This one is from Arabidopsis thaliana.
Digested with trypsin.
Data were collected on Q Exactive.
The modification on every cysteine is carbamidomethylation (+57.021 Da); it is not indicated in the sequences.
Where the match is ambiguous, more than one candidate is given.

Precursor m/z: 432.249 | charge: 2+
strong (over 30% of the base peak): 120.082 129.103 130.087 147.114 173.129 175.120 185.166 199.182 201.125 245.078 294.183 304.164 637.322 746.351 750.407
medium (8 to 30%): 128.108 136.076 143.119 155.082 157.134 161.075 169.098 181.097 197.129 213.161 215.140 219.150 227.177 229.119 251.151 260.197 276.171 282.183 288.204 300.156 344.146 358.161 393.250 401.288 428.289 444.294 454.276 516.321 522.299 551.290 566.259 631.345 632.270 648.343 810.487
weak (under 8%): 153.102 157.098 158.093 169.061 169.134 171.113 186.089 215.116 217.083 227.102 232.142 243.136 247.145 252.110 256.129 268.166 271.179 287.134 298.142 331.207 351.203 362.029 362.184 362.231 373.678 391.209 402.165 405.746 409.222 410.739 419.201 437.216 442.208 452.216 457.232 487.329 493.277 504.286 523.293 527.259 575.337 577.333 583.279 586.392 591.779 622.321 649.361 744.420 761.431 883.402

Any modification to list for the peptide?
The answer is no.

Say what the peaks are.
147.114 y1
294.183 y2
393.250 y3
522.299 y4
637.322 y5
750.407 y6
227.177 b2
129.103 y1-H2O
130.087 y1-NH3
276.171 y2-H2O
504.286 y4-H2O
199.182 a2
344.146 int DEV
358.161 int LDE
457.232 int LDEV
120.082 immonium F

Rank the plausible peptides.
* LLDEVFK	0.99

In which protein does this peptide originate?
S-sulfo-L-cysteine synthase (O-acetyl-L-serine-dependent), chloroplastic (CS26, O22682), residues 323 to 329.

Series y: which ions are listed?
y1, y2, y3, y4, y5 and y6.